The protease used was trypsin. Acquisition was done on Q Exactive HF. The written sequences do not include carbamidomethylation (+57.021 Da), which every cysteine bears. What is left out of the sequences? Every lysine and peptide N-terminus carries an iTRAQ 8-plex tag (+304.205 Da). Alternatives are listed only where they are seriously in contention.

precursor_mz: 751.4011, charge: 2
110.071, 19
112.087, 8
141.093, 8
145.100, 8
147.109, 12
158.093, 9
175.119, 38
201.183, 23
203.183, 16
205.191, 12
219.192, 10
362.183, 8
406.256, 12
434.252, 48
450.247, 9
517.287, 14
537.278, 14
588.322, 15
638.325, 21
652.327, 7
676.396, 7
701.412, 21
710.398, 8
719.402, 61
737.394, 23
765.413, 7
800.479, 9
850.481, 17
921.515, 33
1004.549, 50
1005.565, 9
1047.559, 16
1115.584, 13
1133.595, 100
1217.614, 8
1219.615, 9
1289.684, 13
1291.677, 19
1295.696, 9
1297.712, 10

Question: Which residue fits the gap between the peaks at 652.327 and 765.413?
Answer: Gap: 113.086 | Match: leucine or isoleucine (L/I) | Residue mass: 113.084

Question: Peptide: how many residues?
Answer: 11 amino acid residues.

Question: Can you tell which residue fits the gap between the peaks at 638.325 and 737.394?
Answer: Gap 99.069: valine (V), residue mass 99.068.

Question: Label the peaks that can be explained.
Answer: 112.09 = immonium R-NH3, 158.09 = y1-NH3, 175.12 = y1, 362.18 = y3-NH3, 406.26 = a1, 434.25 = b1, 450.25 = y4, 537.28 = y5, 638.33 = y6, 652.33 = b3, 701.41 = b4-CH4SO, 719.40 = parent-CH4SO(2+), 737.39 = y7, 765.41 = b4, 800.48 = b5-CH4SO, 850.48 = y8, 921.52 = y9, 1004.55 = y10-CH4SO

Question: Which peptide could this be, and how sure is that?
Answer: EM(+15.99)ALVTSAGFR - 99%